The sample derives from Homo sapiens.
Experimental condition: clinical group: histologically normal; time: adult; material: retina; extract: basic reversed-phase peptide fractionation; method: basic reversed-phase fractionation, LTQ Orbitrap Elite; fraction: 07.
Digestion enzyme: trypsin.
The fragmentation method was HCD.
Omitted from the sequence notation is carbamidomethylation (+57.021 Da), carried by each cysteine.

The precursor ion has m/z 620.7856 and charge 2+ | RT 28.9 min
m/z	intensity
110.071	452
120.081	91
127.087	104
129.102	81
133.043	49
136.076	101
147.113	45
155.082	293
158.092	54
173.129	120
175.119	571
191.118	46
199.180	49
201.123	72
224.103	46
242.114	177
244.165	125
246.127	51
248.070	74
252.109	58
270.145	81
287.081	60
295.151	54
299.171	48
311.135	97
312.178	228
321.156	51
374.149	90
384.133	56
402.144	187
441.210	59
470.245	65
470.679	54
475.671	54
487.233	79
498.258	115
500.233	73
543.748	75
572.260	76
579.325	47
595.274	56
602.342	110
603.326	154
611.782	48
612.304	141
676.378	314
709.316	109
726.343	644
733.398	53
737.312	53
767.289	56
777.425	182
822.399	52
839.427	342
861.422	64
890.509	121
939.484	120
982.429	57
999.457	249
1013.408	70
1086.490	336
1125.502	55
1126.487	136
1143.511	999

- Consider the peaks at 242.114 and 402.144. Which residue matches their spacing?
  The residue mass of cysteine (C) with carbamidomethylation is 160.031, which matches the gap of 160.030.

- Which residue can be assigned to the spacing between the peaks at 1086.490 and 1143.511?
  The spacing of 57.021 matches glycine (G), whose residue mass is 57.021.

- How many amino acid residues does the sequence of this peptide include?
  Number of residues: 10.

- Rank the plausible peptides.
  PGSCINNWHR
Conf.: 99%

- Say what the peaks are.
  imm H	110.071
a2	127.087
imm C(cam)	133.043
b2	155.082
y1-NH3	158.092
y1	175.119
b3-H2O	224.103
b3	242.114
int SC	248.070
y2-NH3	295.151
y2	312.178
a4	374.149
b4-H2O	384.133
b4	402.144
y3	498.258
y7^2+	500.233
y8^2+	543.748
y9^2+	572.260
y4-NH3	595.274
precursor-H2O^2+	611.782
y4	612.304
y5-NH3	709.316
y5	726.343
y6-NH3	822.399
y6	839.427
y7-NH3	982.429
y7	999.457
y8	1086.490
y9-H2O	1125.502
y9-NH3	1126.487
y9	1143.511

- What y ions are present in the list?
  y1, y2, y3, y4, y5, y6, y7, y8 and y9.

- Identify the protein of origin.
  Semaphorin-4C (SEMA4C, Q9C0C4), residues 367 to 376.

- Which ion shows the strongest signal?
  The signal at m/z 1143.511 is annotated y9: the last 9 residues (GSCINNWHR), charge 1+.

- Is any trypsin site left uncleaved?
  Missed cleavages: none.